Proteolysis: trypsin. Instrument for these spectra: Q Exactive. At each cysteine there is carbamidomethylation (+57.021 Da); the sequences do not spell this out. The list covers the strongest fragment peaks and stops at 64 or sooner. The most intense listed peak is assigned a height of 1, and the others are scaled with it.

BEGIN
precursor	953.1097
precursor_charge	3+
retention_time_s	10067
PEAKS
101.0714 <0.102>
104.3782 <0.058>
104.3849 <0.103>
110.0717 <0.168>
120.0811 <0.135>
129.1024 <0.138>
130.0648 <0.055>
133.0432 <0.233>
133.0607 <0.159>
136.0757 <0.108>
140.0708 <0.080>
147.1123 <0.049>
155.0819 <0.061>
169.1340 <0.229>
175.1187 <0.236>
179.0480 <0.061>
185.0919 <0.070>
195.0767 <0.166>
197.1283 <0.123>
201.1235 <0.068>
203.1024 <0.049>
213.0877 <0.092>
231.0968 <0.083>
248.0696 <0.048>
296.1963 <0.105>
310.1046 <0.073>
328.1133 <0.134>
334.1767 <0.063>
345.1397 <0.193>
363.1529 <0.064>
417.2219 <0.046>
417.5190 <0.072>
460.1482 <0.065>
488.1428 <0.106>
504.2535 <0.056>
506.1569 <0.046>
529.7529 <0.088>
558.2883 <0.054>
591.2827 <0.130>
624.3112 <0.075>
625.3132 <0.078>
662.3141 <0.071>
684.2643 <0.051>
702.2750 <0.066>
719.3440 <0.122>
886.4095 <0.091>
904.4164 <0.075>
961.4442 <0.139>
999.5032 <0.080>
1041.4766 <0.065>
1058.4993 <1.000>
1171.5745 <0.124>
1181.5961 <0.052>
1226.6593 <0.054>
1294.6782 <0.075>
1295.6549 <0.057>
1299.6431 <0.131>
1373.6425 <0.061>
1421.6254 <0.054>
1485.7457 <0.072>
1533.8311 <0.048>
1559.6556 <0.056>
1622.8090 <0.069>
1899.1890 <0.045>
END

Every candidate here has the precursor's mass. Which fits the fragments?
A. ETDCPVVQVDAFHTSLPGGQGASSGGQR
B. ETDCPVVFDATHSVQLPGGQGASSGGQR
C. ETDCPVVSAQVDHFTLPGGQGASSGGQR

B = ETDCPVVFDATHSVQLPGGQGASSGGQR. Count the b and y ions that match: 14 for A, 17 for B and 14 for C.

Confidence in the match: 99%
Annotated peaks: 175.1187: y1 | 417.2219: y4 | 504.2535: y5 | 591.2827: y6 | 662.3141: y7 | 719.3440: y8 | 904.4164: y10 | 961.4442: y11 | 1058.4993: y12 | 529.7529: y12++ | 1171.5745: y13 | 1299.6431: y14 | 1485.7457: y16 | 1622.8090: y17 | 231.0968: b2 | 506.1569: b4 | 702.2750: b6 | 886.4095: y10-H2O | 1041.4766: y12-NH3 | 213.0877: b2-H2O | 328.1133: b3-H2O | 488.1428: b4-H2O | 684.2643: b6-H2O | 203.1024: a2 | 155.0819: int(PG) | 169.1340: int(PV-CO) | 197.1283: int(PV) | 296.1963: int(PVV) | 101.0714: imm Q | 110.0717: imm H | 120.0811: imm F | 133.0432: imm C(cam)